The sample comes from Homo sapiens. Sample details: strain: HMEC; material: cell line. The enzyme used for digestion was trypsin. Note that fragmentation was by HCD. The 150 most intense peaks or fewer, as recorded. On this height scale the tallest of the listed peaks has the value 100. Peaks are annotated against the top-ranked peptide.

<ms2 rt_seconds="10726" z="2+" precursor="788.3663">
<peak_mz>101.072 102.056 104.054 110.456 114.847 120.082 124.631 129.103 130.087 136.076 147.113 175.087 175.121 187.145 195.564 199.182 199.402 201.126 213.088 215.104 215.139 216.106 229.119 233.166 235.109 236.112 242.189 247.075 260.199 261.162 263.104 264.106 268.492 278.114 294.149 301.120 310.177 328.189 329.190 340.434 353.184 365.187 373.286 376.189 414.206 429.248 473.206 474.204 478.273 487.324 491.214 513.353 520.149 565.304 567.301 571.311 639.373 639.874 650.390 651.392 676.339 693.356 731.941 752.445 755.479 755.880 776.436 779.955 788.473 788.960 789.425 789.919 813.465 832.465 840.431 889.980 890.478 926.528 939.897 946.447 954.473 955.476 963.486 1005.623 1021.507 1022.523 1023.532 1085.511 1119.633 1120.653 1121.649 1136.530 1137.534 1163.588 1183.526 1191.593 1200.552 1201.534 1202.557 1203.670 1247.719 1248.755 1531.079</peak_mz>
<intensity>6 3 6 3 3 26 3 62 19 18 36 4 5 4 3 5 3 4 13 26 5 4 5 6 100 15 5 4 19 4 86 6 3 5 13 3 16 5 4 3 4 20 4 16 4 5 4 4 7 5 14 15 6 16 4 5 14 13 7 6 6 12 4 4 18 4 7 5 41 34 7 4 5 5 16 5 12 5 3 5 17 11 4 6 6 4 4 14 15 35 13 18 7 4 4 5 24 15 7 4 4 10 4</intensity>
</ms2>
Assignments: 147.113 [y1 +K], 294.149 [y2 +M(+15.99)], 365.187 [y3 +A], 478.273 [y4 +L], 565.304 [y5 +S], 693.356 [y6 +Q], 840.431 [y7 +F], 954.473 [y8 +N], 1085.511 [y9 +M], 1200.552 [y10 +D], 263.104 [b2 +DF], 376.189 [b3 +L], 491.214 [b4 +D], 129.103 [y1-H2O], 130.087 [y1-NH3], 676.339 [y6-NH3], 776.436 [y7-CH4SO], 890.478 [y8-CH4SO], 1183.526 [y10-NH3], 473.206 [b4-H2O], 235.109 [a2], 201.126 [SL internal], 229.119 [LD internal], 233.166 [FL-CO internal], 247.075 [DM internal], 261.162 [FL internal], 474.204 [LDMN internal], 101.072 [immonium Q], 104.054 [immonium M], 120.082 [immonium F], 236.112 [a2 isotope], 264.106 [b2 isotope], 955.476 [y8 isotope]
Proposed peptide: DFLDMNFQSLAM(+15.99)K
Reliability: firm
Modifications: oxidation on M12 | Calculated monoisotopic mass: 1574.7109 Da | Explained intensity: 51% | Bonds covered: 11 of 12 | Protein match: RelA-associated inhibitor (PPP1R13L, Q8WUF5) | Protein positions: 11-23 | Organism: Homo sapiens | Measured neutral mass: 1574.718 Da